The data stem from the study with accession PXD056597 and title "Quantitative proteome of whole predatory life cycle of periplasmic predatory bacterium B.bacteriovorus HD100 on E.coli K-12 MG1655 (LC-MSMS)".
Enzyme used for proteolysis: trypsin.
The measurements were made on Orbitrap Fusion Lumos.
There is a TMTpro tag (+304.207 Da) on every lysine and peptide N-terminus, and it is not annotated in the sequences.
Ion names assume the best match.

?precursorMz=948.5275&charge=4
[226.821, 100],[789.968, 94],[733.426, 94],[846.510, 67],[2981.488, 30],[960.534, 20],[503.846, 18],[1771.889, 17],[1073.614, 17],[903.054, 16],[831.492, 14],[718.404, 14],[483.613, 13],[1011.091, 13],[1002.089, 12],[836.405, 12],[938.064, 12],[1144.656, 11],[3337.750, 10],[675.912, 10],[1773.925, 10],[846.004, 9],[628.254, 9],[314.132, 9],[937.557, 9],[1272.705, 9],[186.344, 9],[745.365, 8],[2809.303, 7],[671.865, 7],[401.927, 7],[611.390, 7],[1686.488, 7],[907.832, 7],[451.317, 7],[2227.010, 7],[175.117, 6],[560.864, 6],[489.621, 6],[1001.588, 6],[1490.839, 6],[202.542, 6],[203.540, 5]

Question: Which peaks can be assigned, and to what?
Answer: 789.968 [b9^2], 733.426 [b8^2], 846.510 [b10^2], 960.534 [y8], 503.846 [b4^2], 1771.889 [y16], 1073.614 [y9], 903.054 [b11^2], 831.492 [y7], 718.404 [y6], 1002.089 [b13-NH3^2], 938.064 [b12-NH3^2], 1144.656 [y10], 675.912 [b7^2], 628.254 [int. PDTGEQ], 314.132 [int. PDT], 937.557 [b12-H2O^2], 1272.705 [y11], 611.390 [b6^2], 175.117 [y1], 560.864 [b5^2], 1001.588 [b13-H2O^2]

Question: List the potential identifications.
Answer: KLGVNTEDLLISQPDTGEQALEITETLVR (confident, 99%)

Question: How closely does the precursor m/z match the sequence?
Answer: A theoretical m/z of 948.5288 puts the error at -1.4 ppm.

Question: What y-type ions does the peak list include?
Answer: y1, y6, y7, y8, y9, y10, y11 and y16.

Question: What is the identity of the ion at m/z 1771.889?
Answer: Peak m/z 1771.889 -> y16: the last 16 residues (PDTGEQALEITETLVR), charge 1+.